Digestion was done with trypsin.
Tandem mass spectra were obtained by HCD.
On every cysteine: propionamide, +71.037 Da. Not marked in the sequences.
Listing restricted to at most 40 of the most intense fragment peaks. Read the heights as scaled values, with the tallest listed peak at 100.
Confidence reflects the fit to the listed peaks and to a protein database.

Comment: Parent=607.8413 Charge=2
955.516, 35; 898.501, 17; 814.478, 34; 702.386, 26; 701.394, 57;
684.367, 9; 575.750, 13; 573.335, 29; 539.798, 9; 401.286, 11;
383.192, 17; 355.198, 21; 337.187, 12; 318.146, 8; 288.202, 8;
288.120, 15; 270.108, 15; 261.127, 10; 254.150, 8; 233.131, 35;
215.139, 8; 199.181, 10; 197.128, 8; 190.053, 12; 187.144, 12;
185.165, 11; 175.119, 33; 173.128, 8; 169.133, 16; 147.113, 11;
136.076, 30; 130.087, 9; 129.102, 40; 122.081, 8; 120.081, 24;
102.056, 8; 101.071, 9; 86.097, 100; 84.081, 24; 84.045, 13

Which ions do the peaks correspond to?
* 86.097 = imm(L/I)
* 701.394 = y6
* 814.478 = y7
* 175.119 = y1
* 573.335 = y5
* 383.192 = b4-18
* 270.108 = b3-18
* 288.120 = b3
* 84.045 = imm(E-18)
* 187.144 = internal-TL-28
* 401.286 = y3
* 101.071 = imm(Q)
* 684.367 = y6-17
* 215.139 = internal-TL
* 197.128 = internal-TL-18
* 102.056 = a1
* 288.202 = y2

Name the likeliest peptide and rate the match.
EGTLIQGDIIR
Match probability: 0.99

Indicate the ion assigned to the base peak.
m/z: 86.097 | Ion: imm(L/I) | Description: the immonium ion of leucine or isoleucine

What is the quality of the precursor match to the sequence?
Error +1.1 ppm vs. calculated m/z 607.8406.

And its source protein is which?
Uncharacterized protein (PANT1444_LOCUS9514, A0A7S0EJT5, Phaeocystis antarctica), residues 626 to 636.

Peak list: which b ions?
b3.